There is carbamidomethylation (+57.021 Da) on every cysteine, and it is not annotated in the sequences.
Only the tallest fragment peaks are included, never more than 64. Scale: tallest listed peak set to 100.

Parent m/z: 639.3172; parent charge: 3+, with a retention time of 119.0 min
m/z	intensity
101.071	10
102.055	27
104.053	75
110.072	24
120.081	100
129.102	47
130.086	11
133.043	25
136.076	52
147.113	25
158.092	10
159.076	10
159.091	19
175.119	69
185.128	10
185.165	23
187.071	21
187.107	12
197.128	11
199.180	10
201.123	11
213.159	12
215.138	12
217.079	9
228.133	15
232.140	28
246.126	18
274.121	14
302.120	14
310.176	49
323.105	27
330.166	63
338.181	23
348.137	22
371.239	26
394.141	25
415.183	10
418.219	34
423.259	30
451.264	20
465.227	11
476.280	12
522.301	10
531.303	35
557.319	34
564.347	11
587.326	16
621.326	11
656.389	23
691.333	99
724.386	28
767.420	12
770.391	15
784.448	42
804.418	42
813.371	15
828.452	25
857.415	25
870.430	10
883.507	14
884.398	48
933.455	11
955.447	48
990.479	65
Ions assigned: 175.119 (y1), 232.140 (y2), 418.219 (y3), 531.303 (y4), 691.333 (y5), 804.418 (y6), 933.455 (y7), 990.479 (y8), 213.159 (b2), 813.371 (b8), 158.092 (y1-NH3), 310.176 (b3-NH3), 185.165 (a2), 228.133 (int GIG), 101.071 (imm(Q)), 102.055 (imm(E)), 133.043 (imm(C(cam))), 159.091 (imm(W))
Match: LVNQDADGIGEICLWGR
Confidence in the match: very strong
Lower-ranked matches: none
Molecular formula: C82H130N24O27S
Monoisotopic mass: 1914.9258 Da
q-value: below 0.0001
Measured neutral mass: 1914.930 Da

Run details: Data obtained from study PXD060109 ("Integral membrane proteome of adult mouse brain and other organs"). Species: Mus musculus. Sample details: genotype: wild type; material: forebrain; extract: integral membrane fraction (carbonate-extracted); time: adult. The proteins had been digested by trypsin.